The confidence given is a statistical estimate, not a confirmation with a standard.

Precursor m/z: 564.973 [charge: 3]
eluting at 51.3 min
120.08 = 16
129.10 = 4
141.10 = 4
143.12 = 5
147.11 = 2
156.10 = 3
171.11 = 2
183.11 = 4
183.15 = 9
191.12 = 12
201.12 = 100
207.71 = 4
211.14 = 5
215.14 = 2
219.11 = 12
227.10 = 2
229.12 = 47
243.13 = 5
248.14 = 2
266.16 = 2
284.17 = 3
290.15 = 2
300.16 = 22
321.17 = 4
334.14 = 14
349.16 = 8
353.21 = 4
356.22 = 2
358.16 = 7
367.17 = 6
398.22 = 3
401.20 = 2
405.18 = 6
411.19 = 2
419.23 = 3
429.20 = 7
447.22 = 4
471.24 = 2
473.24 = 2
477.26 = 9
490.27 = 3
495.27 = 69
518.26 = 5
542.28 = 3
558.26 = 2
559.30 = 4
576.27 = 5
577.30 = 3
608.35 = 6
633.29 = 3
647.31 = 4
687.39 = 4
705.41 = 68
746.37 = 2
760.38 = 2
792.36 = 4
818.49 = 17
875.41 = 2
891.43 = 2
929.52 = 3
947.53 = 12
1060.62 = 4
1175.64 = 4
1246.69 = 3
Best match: DLAFADLELPLPGGHK
Confidence: 0.99
Other candidates: none found
Modified residues: none; Elemental formula: C78H121N19O23; Theoretical neutral mass: 1691.8883 Da; Explained intensity: 86%; Residues whose order the peaks leave open: D1-L2
Assigned peaks:
147.11	y1
284.17	y2
398.22	y4
495.27	y5
248.14	y5++
608.35	y6
705.41	y7
353.21	y7++
818.49	y8
947.53	y9
1060.62	y10
1175.64	y11
229.12	b2
300.16	b3
447.22	b4
518.26	b5
633.29	b6
746.37	b7
875.41	b8
129.10	y1-H2O
266.16	y2-H2O
929.52	y9-H2O
201.12	a2
419.23	a4
490.27	a5
183.15	int. LP-CO
191.12	int. AF-CO
211.14	int. LP
215.14	int. LE-CO
219.11	int. AF
243.13	int. LE
290.15	int. AFA
334.14	int. FAD
349.16	int. PGGH
356.22	int. LEL
358.16	int. DLE
405.18	int. AFAD
429.20	int. ADLE
471.24	int. DLEL
559.30	int. PLPGGH
120.08	immonium F

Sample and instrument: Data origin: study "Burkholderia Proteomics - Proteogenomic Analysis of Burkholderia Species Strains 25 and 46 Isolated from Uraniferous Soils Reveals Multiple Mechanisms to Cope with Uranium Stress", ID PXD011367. The sample was obtained from Burkholderia sp. H5.7(2011). Sample details: strain: SRS-46; genome: SAMN08567954; material: cells; treatment: uranyl nitrate; dose: 1000 µM uranium; time: 1 day; medium: 4 M medium with 0.04% yeast extract. Digestion was done with trypsin. Acquisition instrument: Q Exactive.